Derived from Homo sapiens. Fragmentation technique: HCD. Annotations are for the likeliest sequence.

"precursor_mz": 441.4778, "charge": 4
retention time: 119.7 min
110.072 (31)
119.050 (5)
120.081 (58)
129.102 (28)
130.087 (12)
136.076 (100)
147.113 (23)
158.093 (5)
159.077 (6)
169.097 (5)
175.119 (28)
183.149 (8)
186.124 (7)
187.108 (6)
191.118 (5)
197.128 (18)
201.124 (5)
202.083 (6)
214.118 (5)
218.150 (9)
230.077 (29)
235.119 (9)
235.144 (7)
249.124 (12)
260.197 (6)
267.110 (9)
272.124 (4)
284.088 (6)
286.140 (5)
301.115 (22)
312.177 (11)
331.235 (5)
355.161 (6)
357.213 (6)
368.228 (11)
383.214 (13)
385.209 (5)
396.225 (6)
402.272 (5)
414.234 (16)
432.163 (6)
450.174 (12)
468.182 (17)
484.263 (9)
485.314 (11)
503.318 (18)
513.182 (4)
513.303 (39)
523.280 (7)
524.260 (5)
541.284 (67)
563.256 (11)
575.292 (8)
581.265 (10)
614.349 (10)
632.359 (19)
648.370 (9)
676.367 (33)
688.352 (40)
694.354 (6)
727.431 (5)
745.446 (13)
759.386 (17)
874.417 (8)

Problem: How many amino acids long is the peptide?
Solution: The peptide has 16 residues.

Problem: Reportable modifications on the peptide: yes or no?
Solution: No, nothing to report.

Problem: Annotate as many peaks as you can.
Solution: 175.119: y1, 312.177: y2, 383.214: y3, 484.263: y4, 541.284: y5, 688.352: y6, 759.386: y7, 874.417: y8, 414.234: b4, 513.303: b5, 676.367: b6, 158.093: y1-NH3, 524.260: y5-NH3, 396.225: b4-H2O, 648.370: a6, 159.077: int. GT, 186.124: int. VN-CO, 202.083: int. ND-CO, 214.118: int. VN, 230.077: int. ND, 272.124: int. GDV, 286.140: int. LGD, 301.115: int. NDA, 385.209: int. LGDV, 110.072: imm(H), 120.081: imm(F), 136.076: imm(Y)

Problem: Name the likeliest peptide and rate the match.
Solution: KLGDVYVNDAFGTAHR, firm

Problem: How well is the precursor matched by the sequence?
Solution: Taking 441.4772 as the calculated m/z, the error equals +1.3 ppm.

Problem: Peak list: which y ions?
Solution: y1, y2, y3, y4, y5, y6, y7 and y8.